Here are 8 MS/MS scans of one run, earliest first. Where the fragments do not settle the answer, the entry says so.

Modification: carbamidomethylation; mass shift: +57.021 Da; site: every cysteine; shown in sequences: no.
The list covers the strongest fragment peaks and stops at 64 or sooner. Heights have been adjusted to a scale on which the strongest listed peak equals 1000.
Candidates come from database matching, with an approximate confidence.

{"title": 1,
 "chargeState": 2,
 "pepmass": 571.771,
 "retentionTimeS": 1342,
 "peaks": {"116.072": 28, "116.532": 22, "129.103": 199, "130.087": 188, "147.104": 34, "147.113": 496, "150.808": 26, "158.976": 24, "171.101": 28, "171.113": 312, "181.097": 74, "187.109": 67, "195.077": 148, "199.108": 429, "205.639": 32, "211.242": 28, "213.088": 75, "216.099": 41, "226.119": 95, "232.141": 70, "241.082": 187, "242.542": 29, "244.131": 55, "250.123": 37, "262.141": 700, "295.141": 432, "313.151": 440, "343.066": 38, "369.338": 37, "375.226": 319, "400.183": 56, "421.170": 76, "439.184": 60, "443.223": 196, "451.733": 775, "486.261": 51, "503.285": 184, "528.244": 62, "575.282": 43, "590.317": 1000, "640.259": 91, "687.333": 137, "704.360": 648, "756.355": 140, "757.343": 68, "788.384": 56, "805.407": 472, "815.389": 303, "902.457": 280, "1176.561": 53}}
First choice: [Gln->pyro-Glu]-QEPTNSQIDK 0.99
Formula: C47H75N13O20 | Monoisotopic mass: 1141.5251 Da
Assignments: 147.11 is y1 +K; 262.14 is y2 +D; 375.23 is y3 +I; 503.29 is y4 +Q; 590.32 is y5 +S; 704.36 is y6 +N; 805.41 is y7 +T; 902.46 is y8 +P; 451.73 is y8++; 241.08 is b2 +[Gln->pyro-Glu]-QE; 439.18 is b4 +PT; 640.26 is b6 +NS; 129.10 is y1-H2O; 130.09 is y1-NH3; 244.13 is y2-H2O; 486.26 is y4-NH3; 687.33 is y6-NH3; 788.38 is y7-NH3; 443.22 is y8-NH3++; 421.17 is b4-H2O; 213.09 is a2; 171.11 is internal PT-CO; 181.10 is internal PT-H2O; 199.11 is internal PT; 216.10 is internal TN; 295.14 is internal PTN-H2O; 313.15 is internal PTN; 400.18 is internal PTNS; 528.24 is internal PTNSQ

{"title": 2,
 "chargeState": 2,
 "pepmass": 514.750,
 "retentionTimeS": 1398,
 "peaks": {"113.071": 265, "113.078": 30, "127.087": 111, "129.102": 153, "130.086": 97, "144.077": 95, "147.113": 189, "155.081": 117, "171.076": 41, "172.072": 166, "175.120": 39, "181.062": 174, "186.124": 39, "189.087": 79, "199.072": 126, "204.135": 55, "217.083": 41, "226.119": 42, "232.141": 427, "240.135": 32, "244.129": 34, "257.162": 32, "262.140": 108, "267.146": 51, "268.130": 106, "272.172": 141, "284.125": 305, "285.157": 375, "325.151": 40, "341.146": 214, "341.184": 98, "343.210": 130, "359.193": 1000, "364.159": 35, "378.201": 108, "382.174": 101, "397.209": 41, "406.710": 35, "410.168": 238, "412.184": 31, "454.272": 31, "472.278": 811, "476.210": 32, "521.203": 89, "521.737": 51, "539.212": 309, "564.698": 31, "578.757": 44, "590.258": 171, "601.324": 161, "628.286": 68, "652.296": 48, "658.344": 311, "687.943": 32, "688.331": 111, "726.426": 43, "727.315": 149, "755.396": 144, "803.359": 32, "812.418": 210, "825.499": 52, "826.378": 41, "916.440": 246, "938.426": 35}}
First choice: Q[Deamidated]SGPGELPDK 0.99
Formula: C43H69N11O18 | Monoisotopic mass: 1027.4822 Da
Assignments: 147.11 is y1 +K; 262.14 is y2 +D; 359.19 is y3 +P; 472.28 is y4 +L; 601.32 is y5 +E; 658.34 is y6 +G; 755.40 is y7 +P; 378.20 is y7++; 812.42 is y8 +G; 406.71 is y8++; 217.08 is b2 +Q[Deamidated]S; 129.10 is y1-H2O; 130.09 is y1-NH3; 244.13 is y2-H2O; 341.18 is y3-H2O; 454.27 is y4-H2O; 199.07 is b2-H2O; 410.17 is b5-H2O; 539.21 is b6-H2O; 652.30 is b7-H2O; 189.09 is a2; 127.09 is internal GP-CO; 155.08 is internal GP; 284.13 is internal PGE; 341.15 is internal GPGE; 397.21 is internal PGEL

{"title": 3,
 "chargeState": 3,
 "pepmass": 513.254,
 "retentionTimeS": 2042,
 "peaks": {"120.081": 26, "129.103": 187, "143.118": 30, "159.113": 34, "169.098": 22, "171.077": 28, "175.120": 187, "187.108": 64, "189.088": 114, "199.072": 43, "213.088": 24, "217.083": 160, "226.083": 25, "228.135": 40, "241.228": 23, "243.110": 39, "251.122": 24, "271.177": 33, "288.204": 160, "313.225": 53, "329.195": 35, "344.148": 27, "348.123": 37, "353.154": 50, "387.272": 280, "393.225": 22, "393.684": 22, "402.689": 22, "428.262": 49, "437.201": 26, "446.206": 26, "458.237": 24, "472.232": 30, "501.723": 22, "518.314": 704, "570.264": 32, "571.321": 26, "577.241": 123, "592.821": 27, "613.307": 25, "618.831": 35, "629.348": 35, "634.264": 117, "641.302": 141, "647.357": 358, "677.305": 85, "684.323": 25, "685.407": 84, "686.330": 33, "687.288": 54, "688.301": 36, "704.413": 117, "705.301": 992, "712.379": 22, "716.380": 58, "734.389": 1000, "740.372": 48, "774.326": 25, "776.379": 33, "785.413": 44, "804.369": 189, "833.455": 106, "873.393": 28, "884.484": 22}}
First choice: M[Oxidation]RGTDGAVSEMVLR 0.99
Formula: C61H108N20O22S2 | Monoisotopic mass: 1536.7388 Da
Assignments: 175.12 is y1 +R; 288.20 is y2 +L; 387.27 is y3 +V; 518.31 is y4 +M; 647.36 is y5 +E; 734.39 is y6 +S; 833.46 is y7 +V; 577.24 is b5; 634.26 is b6 +G; 705.30 is b7 +A; 353.15 is b7++; 804.37 is b8 +V; 402.69 is b8++; 446.21 is b9++ +S; 271.18 is y2-NH3; 629.35 is y5-H2O; 716.38 is y6-H2O; 570.26 is b6-CH4SO; 641.30 is b7-CH4SO; 687.29 is b7-H2O; 344.15 is b7-H2O++; 740.37 is b8-CH4SO; 393.68 is b8-H2O++; 873.39 is b9-H2O; 437.20 is b9-H2O++; 501.72 is b10-H2O++; 677.31 is a7; 776.38 is a8; 159.11 is internal VS-CO; 169.10 is internal VS-H2O; 187.11 is internal VS; 189.09 is internal TD-CO; 199.07 is internal TD-H2O; 217.08 is internal TD; 228.14 is internal GAV; 348.12 is internal SEM

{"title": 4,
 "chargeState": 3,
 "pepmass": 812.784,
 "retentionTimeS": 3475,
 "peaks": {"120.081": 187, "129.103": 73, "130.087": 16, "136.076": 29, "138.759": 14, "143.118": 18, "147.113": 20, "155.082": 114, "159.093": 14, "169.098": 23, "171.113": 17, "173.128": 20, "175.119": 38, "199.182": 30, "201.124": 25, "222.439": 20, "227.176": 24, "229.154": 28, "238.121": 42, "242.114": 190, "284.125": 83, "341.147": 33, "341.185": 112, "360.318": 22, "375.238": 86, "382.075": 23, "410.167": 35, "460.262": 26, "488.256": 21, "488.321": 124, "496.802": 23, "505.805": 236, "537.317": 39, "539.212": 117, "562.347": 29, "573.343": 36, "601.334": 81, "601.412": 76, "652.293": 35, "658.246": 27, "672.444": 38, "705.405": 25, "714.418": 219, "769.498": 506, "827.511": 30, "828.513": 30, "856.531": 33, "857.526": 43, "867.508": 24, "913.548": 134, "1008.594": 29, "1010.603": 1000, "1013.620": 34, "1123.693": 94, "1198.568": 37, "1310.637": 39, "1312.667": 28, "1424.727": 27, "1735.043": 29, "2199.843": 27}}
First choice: [Carbamyl]-QSGPGELPDKFIIPGSPAIISIR at M+1 0.90
Formula: C110H179N29O33 | Monoisotopic mass: 2434.3220 Da
Assignments: 175.12 is y1 +R; 375.24 is y3 +SI; 488.32 is y4 +I; 601.41 is y5 +I; 672.44 is y6 +A; 769.50 is y7 +P; 856.53 is y8 +S; 913.55 is y9 +G; 1010.60 is y10 +P; 505.81 is y10++; 1123.69 is y11 +I; 562.35 is y11++; 1312.67 is b12; 496.80 is y10-H2O++; 155.08 is internal GP; 169.10 is internal PA; 173.13 is internal IS-CO; 199.18 is internal II-CO; 201.12 is internal IS; 227.18 is internal II; 242.11 is internal SGP; 284.13 is internal PGE; 341.15 is internal GPGE; 341.19 is internal PDK; 488.26 is internal PDKF; 601.33 is internal PDKFI; 714.42 is internal PDKFII; 120.08 is imm. F

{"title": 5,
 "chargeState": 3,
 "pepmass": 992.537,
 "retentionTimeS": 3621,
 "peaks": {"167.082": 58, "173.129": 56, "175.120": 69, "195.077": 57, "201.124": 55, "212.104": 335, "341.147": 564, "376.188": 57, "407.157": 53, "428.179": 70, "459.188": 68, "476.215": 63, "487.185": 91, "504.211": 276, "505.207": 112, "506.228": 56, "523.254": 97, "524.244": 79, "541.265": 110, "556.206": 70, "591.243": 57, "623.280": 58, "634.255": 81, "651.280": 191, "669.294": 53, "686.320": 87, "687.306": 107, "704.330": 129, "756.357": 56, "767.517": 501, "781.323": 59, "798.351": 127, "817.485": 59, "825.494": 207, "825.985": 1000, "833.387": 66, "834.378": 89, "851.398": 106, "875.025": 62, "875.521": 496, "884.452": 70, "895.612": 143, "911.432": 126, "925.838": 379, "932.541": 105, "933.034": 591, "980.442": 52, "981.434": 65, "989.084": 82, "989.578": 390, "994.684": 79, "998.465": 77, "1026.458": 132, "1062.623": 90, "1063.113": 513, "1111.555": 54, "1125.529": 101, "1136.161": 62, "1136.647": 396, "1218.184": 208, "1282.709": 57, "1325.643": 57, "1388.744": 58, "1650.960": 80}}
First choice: LSPNEYFFLDVPTSN[Deamidated]QQVKPLGLVLR 0.40; or LSPNEYFFLDVPTSNQQ[Deamidated]VKPLGLVLR 0.30; or LSPNEYFFLDVPTSNQ[Deamidated]QVKPLGLVLR 0.25
Assignments for the first candidate: 175.12 is y1 +R; 767.52 is y7; 895.61 is y8 +K; 994.68 is y9 +V; 1650.96 is y15; 825.99 is y15++; 875.52 is y16++ +V; 933.03 is y17++ +D; 989.58 is y18++ +L; 1063.11 is y19++ +F; 1136.65 is y20++ +F; 1218.18 is y21++ +Y; 1282.71 is y22++ +E; 925.84 is y24+++ +PN; 201.12 is b2 +LS; 541.27 is b5 +PNE; 704.33 is b6 +Y; 851.40 is b7 +F; 998.47 is b8 +F; 1111.56 is b9 +L; 1325.64 is b11 +DV; 523.25 is b5-H2O; 524.24 is b5-NH3; 686.32 is b6-H2O; 687.31 is b6-NH3; 833.39 is b7-H2O; 834.38 is b7-NH3; 981.43 is b8-NH3; 173.13 is a2; 212.10 is internal PN; 341.15 is internal PNE; 376.19 is internal FLD; 407.16 is internal NEY; 428.18 is internal SPNE; 459.19 is internal SN[Deamidated]QQ; 504.21 is internal PNEY; 651.28 is internal PNEYF; 798.35 is internal PNEYFF

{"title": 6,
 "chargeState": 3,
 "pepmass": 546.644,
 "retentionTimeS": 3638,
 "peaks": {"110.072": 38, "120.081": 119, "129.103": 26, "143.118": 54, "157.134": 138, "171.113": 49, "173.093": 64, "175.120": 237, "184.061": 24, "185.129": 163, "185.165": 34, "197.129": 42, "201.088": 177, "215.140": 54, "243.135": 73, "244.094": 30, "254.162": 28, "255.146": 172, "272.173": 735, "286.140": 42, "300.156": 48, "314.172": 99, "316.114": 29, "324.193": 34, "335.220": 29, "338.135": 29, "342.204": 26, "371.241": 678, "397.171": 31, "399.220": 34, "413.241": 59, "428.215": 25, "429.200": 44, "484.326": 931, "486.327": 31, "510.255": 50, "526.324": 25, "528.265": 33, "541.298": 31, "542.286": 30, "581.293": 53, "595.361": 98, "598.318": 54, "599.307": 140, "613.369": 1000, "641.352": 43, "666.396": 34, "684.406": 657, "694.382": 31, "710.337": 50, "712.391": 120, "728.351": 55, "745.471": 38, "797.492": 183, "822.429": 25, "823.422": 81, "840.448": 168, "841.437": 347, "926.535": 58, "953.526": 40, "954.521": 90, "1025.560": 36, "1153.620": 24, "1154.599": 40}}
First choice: IAQ[Deamidated]DLGLELAELVPR 0.99
Formula: C73H124N18O24 | Monoisotopic mass: 1636.9036 Da
Assignments: 175.12 is y1 +R; 272.17 is y2 +P; 371.24 is y3 +V; 484.33 is y4 +L; 613.37 is y5 +E; 684.41 is y6 +A; 797.49 is y7 +L; 926.54 is y8 +E; 185.13 is b2 +IA; 314.17 is b3 +Q[Deamidated]; 429.20 is b4 +D; 542.29 is b5 +L; 599.31 is b6 +G; 712.39 is b7 +L; 841.44 is b8 +E; 954.52 is b9 +L; 1025.56 is b10 +A; 1154.60 is b11 +E; 254.16 is y2-H2O; 255.15 is y2-NH3; 595.36 is y5-H2O; 666.40 is y6-H2O; 581.29 is b6-H2O; 694.38 is b7-H2O; 823.42 is b8-H2O; 157.13 is a2; 143.12 is internal LG-CO; 171.11 is internal LG; 173.09 is internal AQ[Deamidated]-CO; 197.13 is internal VP; 201.09 is internal AQ[Deamidated]; 215.14 is internal LE-CO; 243.14 is internal LE; 286.14 is internal DLG; 300.16 is internal GLE; 316.11 is internal AQ[Deamidated]D; 324.19 is internal ELV-H2O; 342.20 is internal ELV; 413.24 is internal LGLE

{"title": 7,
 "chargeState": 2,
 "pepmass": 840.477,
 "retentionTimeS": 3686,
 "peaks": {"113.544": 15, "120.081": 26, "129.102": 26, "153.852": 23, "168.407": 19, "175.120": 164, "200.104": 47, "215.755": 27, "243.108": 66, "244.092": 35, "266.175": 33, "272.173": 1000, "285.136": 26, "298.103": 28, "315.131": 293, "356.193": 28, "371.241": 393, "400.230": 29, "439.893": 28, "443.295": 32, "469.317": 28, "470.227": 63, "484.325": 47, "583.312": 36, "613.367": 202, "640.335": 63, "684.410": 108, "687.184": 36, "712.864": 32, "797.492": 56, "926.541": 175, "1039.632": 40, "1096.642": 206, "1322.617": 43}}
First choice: [Carbamyl]-IAQDLGLELAELVPR 0.90
Formula: C74H126N20O24 | Monoisotopic mass: 1678.9254 Da
Assignments: 175.12 is y1 +R; 272.17 is y2 +P; 371.24 is y3 +V; 484.33 is y4 +L; 613.37 is y5 +E; 684.41 is y6 +A; 797.49 is y7 +L; 926.54 is y8 +E; 1096.64 is y10 +GL; 356.19 is b3 +[Carbamyl]-IAQ; 129.10 is a1; 200.10 is internal AQ; 244.09 is internal QD; 315.13 is internal AQD

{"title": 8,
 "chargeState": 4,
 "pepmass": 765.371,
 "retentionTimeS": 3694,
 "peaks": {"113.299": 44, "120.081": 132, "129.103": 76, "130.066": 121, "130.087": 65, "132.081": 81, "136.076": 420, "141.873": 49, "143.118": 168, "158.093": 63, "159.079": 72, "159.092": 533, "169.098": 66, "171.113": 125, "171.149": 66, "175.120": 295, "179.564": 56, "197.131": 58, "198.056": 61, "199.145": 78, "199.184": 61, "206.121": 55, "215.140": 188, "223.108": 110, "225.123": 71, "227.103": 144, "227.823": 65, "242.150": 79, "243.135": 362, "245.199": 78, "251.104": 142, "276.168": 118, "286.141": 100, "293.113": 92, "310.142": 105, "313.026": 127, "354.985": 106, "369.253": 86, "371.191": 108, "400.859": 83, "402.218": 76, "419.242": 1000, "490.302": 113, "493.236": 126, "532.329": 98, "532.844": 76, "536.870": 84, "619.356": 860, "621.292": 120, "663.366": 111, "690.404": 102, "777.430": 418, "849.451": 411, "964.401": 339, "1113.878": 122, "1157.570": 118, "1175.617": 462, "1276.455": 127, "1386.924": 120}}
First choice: AVDADSGYNAWLSYELQPETASASIPFR 0.90
Formula: C137H200N34O46 | Monoisotopic mass: 3057.4356 Da
Assignments: 175.12 is y1 +R; 419.24 is y3 +PF; 532.33 is y4 +I; 619.36 is y5 +S; 690.40 is y6 +A; 777.43 is y7 +S; 1175.62 is y11; 171.11 is b2 +AV; 286.14 is b3 +D; 964.40 is b10; 158.09 is y1-NH3; 402.22 is y3-NH3; 143.12 is a2; 159.08 is internal AS; 215.14 is internal EL-CO; 223.11 is internal SY-CO; 225.12 is internal EL-H2O; 227.10 is internal PE; 242.15 is internal LQ; 243.14 is internal EL; 251.10 is internal SY; 293.11 is internal YE; 120.08 is imm. F; 136.08 is imm. Y; 159.09 is imm. W

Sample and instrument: Sample source (organism): Homo sapiens. The proteins were cleaved with trypsin. The data were collected using HCD fragmentation.